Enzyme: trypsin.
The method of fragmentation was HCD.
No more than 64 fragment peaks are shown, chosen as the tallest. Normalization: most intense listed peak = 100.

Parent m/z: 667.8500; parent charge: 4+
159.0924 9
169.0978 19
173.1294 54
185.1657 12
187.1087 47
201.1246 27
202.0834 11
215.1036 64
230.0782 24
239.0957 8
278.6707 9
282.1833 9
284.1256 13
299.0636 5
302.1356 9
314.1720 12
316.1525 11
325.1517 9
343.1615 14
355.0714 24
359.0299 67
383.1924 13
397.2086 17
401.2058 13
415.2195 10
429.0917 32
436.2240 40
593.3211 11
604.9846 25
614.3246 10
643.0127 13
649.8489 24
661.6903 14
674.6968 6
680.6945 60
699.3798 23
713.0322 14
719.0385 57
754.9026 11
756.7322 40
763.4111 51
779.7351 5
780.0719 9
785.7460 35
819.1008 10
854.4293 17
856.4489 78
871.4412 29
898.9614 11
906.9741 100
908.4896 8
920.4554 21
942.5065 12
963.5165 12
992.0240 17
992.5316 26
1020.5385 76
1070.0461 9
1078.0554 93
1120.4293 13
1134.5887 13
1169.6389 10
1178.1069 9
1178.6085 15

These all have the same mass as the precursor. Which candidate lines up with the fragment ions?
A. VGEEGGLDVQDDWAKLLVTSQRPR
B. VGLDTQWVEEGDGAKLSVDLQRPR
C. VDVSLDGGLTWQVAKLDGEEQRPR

VDVSLDGGLTWQVAKLDGEEQRPR, labeled C. Series b and y, matched ions: 3 for A, 2 for B and 24 for C.

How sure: almost certain, 99%
Peak annotations: 278.6707 [y4(2+)], 871.4412 [y7], 436.2240 [y7(2+)], 614.3246 [y10(2+)], 649.8489 [y11(2+)], 699.3798 [y12(2+)], 763.4111 [y13(2+)], 906.9741 [y15(2+)], 604.9846 [y15(3+)], 963.5165 [y16(2+)], 992.0240 [y17(2+)], 661.6903 [y17(3+)], 1020.5385 [y18(2+)], 680.6945 [y18(3+)], 1078.0554 [y19(2+)], 719.0385 [y19(3+)], 1134.5887 [y20(2+)], 756.7322 [y20(3+)], 1178.1069 [y21(2+)], 785.7460 [y21(3+)], 215.1036 [b2], 314.1720 [b3], 401.2058 [b4], 856.4489 [b9], 754.9026 [y13-17(2+)], 383.1924 [b4-18], 187.1087 [a2], 173.1294 [int SL-28], 201.1246 [int SL], 230.0782 [int DGG], 284.1256 [int DVS-18], 302.1356 [int DVS], 316.1525 [int SLD], 343.1615 [int LDGG], 415.2195 [int DVSL], 159.0924 [imm(W)], 992.5316 [y17(2+) M+1], 1178.6085 [y21(2+) M+1]